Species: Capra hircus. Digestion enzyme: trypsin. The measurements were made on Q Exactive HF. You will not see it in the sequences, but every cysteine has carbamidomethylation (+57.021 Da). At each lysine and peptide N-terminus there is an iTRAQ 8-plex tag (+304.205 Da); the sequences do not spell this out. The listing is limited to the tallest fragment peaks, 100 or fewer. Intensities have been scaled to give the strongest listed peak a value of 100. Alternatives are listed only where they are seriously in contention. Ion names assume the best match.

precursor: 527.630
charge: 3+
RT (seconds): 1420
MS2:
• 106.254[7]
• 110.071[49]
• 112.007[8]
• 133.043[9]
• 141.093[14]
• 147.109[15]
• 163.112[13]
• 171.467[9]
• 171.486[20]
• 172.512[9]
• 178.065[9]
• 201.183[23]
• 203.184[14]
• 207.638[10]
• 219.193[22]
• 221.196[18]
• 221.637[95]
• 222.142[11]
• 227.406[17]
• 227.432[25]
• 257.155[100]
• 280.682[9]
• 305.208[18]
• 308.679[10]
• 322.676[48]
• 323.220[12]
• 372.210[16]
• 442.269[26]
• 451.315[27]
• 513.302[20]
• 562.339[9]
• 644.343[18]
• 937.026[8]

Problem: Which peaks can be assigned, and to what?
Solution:
mz,ion
451.315,y_1
442.269,b_1
221.637,b_1^2
513.302,b_2
257.155,b_2^2
644.343,b_3
322.676,b_3^2
372.210,b_4^2
562.339,y_2-NH3
110.071,imm. H
133.043,imm. C(cam)
305.208,intact tag

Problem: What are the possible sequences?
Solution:
1) HAMVVCQK - 90%

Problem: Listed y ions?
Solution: y1.

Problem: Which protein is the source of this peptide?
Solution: 2-oxoadipate dehydrogenase complex component E1 (SEC61A2, A0A8C2R7T9), residues 655 to 662; number of other genes with the same peptide: 1.